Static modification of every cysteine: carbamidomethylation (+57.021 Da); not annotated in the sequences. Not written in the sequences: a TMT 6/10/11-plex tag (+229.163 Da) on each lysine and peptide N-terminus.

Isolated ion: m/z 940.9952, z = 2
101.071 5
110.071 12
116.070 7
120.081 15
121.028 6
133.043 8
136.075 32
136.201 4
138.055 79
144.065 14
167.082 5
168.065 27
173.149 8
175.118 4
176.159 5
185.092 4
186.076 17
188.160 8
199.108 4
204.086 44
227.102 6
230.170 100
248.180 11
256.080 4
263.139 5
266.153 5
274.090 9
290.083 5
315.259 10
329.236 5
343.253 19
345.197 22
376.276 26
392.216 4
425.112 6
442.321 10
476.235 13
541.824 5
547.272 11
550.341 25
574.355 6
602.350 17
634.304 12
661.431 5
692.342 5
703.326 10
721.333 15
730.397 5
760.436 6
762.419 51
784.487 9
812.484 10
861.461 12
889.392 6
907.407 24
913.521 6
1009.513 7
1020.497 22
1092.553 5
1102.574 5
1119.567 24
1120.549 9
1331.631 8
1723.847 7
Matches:
* DMASSWLVPDSSK (0.99)
Chemical formula: C77[13C]8H135N17[15N]2O26S | Calculated monoisotopic mass: 1879.9755 Da | Bonds covered: 10 of 12 | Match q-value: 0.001 | From protein: Mucin 5AC, oligomeric mucus/gel-forming (A0A9L0SP35) | Organism: Equus caballus | Residues whose order the peaks leave open: P9-D10
Matched peaks: intact tag at 230.170 | y5 at 762.419 | y1 at 376.276 | y3 at 550.341 | b8 at 1119.567 | b6 at 907.407 | b7 at 1020.497 | b1 at 345.197 | b5 at 721.333 | b2 at 476.235 | b4 at 634.304 | b3 at 547.272 | b5-H2O at 703.326 | b10 at 1331.631 | b6-H2O at 889.392

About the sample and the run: Sample: Equus caballus. The sample: material: saliva; mixed conditions: acute abdominal disease and healthy horses with pooled internal standard. The digesting enzyme was trypsin. Run on Q Exactive Plus.